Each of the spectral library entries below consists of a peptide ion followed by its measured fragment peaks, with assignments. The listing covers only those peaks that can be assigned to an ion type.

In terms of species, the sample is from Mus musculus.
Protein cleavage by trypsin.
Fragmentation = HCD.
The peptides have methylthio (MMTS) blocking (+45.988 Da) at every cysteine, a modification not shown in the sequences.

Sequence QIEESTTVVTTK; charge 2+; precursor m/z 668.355
101.071: 8.2 a1
102.055: 27.7 imm E
129.103: 12.7 y1-H2O
147.113: 18.1 y1
214.155: 64.0 a2
224.140: 14.0 b2-H2O
225.124: 23.6 b2-NH3
241.082: 13.3 int. EE-H2O
242.150: 20.1 b2
248.160: 16.3 y2
259.093: 16.7 int. EE
349.209: 37.5 y3
353.182: 9.7 b3-H2O
354.166: 13.9 b3-NH3
448.277: 31.2 y4
483.210: 7.3 b4-NH3
547.345: 10.7 y5
648.395: 21.9 y6
659.349: 100.0 parent-H2O(2+)
749.442: 27.3 y7
836.473: 51.0 y8
870.422: 6.7 b8-H2O
965.516: 36.6 y9
969.491: 8.9 b9-H2O
1076.549: 9.4 y10-H2O
1094.559: 64.4 y10
Confidence: secure

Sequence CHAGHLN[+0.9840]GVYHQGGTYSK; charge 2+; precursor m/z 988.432
234.145: 27.3 y2
266.124: 28.1 int. HQ
287.063: 100.0 b2
308.171: 8.6 int. GHL
358.100: 54.5 b3
397.209: 22.5 y3
415.122: 29.4 b4
524.188: 31.1 a5
552.181: 57.2 b5
612.299: 49.6 y6
637.269: 28.0 a6
665.263: 55.1 b6
722.351: 9.3 y7-H2O
723.334: 24.4 y7-NH3
740.357: 25.1 y7
780.291: 64.5 b7
845.400: 17.4 y16(2+)
877.413: 43.9 y8
979.923: 19.8 parent-NH3(2+)
1040.478: 21.7 y9
1099.439: 9.5 b10
1196.567: 68.9 y11
1236.506: 20.7 b11
1311.597: 58.1 y12
1424.677: 24.8 y13
1425.686: 30.5 y13 13C
1618.760: 20.3 y15
Confidence: secure